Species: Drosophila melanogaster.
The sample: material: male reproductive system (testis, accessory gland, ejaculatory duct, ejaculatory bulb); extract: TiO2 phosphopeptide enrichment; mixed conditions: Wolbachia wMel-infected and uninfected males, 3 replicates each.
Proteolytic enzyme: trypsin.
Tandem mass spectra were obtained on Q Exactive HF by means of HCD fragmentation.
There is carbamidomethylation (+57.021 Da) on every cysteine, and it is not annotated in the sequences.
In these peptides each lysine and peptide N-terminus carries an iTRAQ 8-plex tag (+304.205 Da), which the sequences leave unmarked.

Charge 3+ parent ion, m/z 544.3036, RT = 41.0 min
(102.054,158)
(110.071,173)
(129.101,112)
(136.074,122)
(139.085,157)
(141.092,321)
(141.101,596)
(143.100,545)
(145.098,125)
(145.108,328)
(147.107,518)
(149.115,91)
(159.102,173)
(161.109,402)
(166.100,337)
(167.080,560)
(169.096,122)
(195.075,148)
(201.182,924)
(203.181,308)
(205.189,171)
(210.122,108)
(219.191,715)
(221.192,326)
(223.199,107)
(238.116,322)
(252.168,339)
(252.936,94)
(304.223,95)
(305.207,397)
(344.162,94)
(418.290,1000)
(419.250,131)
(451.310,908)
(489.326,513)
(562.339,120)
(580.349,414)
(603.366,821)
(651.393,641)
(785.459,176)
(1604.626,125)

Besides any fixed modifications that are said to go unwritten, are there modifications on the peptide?
Yes, list phosphorylation on S5.

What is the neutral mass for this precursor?
First m/z − 1.00728, then × 3: 1629.889 Da.

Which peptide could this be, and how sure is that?
LANLS(+79.97)PAEK
How sure: 98%

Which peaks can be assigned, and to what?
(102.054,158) [imm(E)]
(110.071,173) [unknown]
(129.101,112) [unknown]
(136.074,122) [unknown]
(139.085,157) [unknown]
(141.092,321) [unknown]
(141.101,596) [unknown]
(143.100,545) [unknown]
(145.098,125) [unknown]
(145.108,328) [unknown]
(147.107,518) [unknown]
(149.115,91) [unknown]
(159.102,173) [unknown]
(161.109,402) [unknown]
(166.100,337) [unknown]
(167.080,560) [unknown]
(169.096,122) [unknown]
(195.075,148) [unknown]
(201.182,924) [unknown]
(203.181,308) [unknown]
(205.189,171) [unknown]
(210.122,108) [unknown]
(219.191,715) [unknown]
(221.192,326) [unknown]
(223.199,107) [unknown]
(238.116,322) [unknown]
(252.168,339) [unknown]
(252.936,94) [unknown]
(304.223,95) [unknown]
(305.207,397) [tag ion]
(344.162,94) [unknown]
(418.290,1000) [b1]
(419.250,131) [unknown]
(451.310,908) [y1]
(489.326,513) [b2]
(562.339,120) [y2-18]
(580.349,414) [y2]
(603.366,821) [b3]
(651.393,641) [y3]
(785.459,176) [b5-98]
(1604.626,125) [unknown]